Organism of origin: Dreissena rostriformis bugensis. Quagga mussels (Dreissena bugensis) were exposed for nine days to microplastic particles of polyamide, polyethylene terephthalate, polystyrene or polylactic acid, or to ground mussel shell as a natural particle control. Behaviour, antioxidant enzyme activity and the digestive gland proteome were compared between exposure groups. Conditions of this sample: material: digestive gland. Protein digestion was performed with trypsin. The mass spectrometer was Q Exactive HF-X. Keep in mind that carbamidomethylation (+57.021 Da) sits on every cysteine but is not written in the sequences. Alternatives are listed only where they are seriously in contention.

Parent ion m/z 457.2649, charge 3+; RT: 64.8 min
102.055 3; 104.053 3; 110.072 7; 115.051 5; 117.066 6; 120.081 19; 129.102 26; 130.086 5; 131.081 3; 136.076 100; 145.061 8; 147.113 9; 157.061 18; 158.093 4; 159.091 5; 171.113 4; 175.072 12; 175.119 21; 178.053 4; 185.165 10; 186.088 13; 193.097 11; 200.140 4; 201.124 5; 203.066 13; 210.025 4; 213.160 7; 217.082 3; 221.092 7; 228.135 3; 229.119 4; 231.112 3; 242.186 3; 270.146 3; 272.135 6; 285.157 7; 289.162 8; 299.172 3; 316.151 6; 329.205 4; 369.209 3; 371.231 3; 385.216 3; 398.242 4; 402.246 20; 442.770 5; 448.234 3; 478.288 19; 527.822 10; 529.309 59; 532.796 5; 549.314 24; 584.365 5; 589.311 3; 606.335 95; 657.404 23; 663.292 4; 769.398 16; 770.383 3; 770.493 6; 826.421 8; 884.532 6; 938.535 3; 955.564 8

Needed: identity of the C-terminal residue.
R, arginine.

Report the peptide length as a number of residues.
The peptide is 13 residues long.

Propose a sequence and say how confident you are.
SDLVANIKPSAVR - 99%

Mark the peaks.
ion	m/z
y1-17	158.09
a2	175.07
y1	175.12
b2	203.07
internal-VAN	285.16
internal-ANI	299.17
b3	316.15
y6^2	329.21
internal-LVAN	398.24
y8^2	442.77
y9^2	478.29
y10^2	527.82
y5	529.31
y11^2	584.37
y6	657.40
y7	770.49
y8	884.53
b9	938.54
y9	955.56
Another precursor seems to contribute: SGYGFINR, 2+, precursor 457.23. Ions: b2 145.06, y2 289.16, y3 402.25, y4 549.31, y5 606.34, y6 769.40, y7 826.42